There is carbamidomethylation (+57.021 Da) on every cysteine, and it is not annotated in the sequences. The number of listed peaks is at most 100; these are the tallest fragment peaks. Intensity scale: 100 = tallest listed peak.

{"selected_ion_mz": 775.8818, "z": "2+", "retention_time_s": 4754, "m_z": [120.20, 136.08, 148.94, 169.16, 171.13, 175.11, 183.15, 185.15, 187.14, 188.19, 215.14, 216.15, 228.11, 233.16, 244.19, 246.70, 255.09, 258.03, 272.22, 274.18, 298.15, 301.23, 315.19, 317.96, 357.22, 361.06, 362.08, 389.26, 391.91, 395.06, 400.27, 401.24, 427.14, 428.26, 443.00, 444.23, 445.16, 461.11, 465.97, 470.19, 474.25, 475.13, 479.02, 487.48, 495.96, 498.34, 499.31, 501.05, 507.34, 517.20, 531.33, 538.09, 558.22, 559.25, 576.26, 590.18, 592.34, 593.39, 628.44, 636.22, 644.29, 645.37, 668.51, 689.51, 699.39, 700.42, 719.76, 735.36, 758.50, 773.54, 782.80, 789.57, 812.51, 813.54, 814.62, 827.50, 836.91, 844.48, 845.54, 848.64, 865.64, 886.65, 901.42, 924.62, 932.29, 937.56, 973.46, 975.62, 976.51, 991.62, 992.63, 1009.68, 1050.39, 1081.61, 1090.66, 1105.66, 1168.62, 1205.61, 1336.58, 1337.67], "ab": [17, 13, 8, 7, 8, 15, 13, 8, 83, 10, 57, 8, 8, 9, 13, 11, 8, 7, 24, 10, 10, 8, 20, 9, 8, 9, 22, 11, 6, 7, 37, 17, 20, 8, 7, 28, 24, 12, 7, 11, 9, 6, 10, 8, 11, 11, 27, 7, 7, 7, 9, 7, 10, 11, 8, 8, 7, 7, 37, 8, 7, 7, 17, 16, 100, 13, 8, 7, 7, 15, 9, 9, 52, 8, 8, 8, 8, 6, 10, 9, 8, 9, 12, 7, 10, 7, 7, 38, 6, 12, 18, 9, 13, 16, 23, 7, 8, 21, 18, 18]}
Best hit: TLMDDYLAEVQPR
Chance of being right: 0.99
Theoretical neutral mass: 1549.7446 Da; Precursor error: +2.8 ppm; Matched intensity: 44%; Bonds covered: 11 of 12; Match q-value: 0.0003; Protein match: Branched-chain-amino-acid aminotransferase (ilvE, A0A1P8QTZ3); Observed mass: 1549.749 Da
Explained peaks: {"136.08": "imm Y", "175.11": "y1", "187.14": "a2", "215.14": "b2", "272.22": "y2", "400.27": "y3", "461.11": "b4", "499.31": "y4", "558.22": "b5-H2O", "576.26": "b5", "628.44": "y5", "699.39": "y6", "700.42": "y6+i", "812.51": "y7", "813.54": "y7+i", "975.62": "y8", "976.51": "y8+i", "1090.66": "y9", "1205.61": "y10", "1336.58": "y11", "1337.67": "y11+i"}

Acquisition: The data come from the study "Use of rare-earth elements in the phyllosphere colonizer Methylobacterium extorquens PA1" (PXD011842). The sample under study is from Methylorubrum extorquens PA1. Sample conditions: strain: PA1; material: bacterial cells. The protein sample was treated with trypsin for digestion. Run on Orbitrap Fusion, fragmented with HCD. Fragment m/z values are accurate only to about 0.5.